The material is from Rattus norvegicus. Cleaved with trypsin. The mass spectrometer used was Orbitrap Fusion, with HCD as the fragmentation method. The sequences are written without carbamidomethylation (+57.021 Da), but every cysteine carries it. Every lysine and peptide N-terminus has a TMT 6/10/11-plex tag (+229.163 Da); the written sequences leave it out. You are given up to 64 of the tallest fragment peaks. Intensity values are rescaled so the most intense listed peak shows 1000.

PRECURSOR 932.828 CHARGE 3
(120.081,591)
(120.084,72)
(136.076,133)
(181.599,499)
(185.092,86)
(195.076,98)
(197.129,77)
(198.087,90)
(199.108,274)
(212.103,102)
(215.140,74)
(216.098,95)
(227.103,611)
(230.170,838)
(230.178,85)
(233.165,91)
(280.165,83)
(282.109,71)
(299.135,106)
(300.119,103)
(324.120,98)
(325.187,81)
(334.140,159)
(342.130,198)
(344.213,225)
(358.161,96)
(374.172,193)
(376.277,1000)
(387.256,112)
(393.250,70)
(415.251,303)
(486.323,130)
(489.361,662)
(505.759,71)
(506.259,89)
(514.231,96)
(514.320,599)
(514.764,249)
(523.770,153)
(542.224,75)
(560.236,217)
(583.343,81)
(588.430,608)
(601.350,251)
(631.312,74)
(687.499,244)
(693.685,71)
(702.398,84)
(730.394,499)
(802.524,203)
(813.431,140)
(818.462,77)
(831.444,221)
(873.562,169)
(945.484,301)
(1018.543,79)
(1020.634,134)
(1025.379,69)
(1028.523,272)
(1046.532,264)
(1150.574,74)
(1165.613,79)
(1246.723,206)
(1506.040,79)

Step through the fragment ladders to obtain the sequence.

The precursor m/z of 932.828 at charge 3+ translates to a neutral mass of 2795.462 Da.

y-ion series, C-terminus onward, starting at 19.018 (water plus a proton):
y1 376.277: +357.259 = K(+229.16)
y2 489.361: +113.084 = L/I
y3 588.430: +99.069 = V
y4 687.499: +99.069 = V
y5 802.524: +115.025 = D
y6 873.562: +71.038 = A
y7 1020.634: +147.072 = F
y9 1246.723: +226.089 = tentatively E + P, order unknown
Mass difference, last y ion to MH+: 1549.75 = a gap (residues unknown)

The b ladder begins at 1.007 (a proton) and is read from the N-terminus:
b1 344.213: +343.206 = N with the terminal +229.16
b2 415.251: +71.038 = A
b3 514.320: +99.069 = V
b4 601.350: +87.030 = S
b5 730.394: +129.044 = E
b6 831.444: +101.050 = T
b7 945.484: +114.040 = N
b8 1046.532: +101.048 = T

From b 1046.532, y 1246.723 and the neutral mass: 504.22 = a gap (residues unknown)

What the steps support is NAVSETNT<gap 504.22><gap 226.089>FADVVLK; they leave the rest open. I and L are not distinguished.

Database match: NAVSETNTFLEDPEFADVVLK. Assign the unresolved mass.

The gap of 504.22 is FLED, calculated 504.222.
The gap of 226.089 is PE, calculated 226.095.
Peptide mass: 2795.463 Da (calculated).

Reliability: firm
Peak labels:
  376.277 y1
  489.361 y2
  588.430 y3
  687.499 y4
  802.524 y5
  873.562 y6
  1020.634 y7
  1246.723 y9
  344.213 b1
  415.251 b2
  514.320 b3
  601.350 b4
  730.394 b5
  831.444 b6
  945.484 b7
  1046.532 b8
  393.250 y5-NH3^2
  583.343 b4-H2O
  813.431 b6-H2O
  1028.523 b8-H2O
  387.256 a2
  486.323 a3
  702.398 a5
  1018.543 a8
  198.087 internal TN-H2O
  199.108 internal PE-CO
  216.098 internal TN
  227.103 internal PE
  324.120 internal EDP-H2O
  334.140 internal FAD
  342.130 internal EDP
  358.161 internal LED
  374.172 internal PEF
  560.236 internal PEFAD
  120.081 immonium F
  230.170 cleaved tag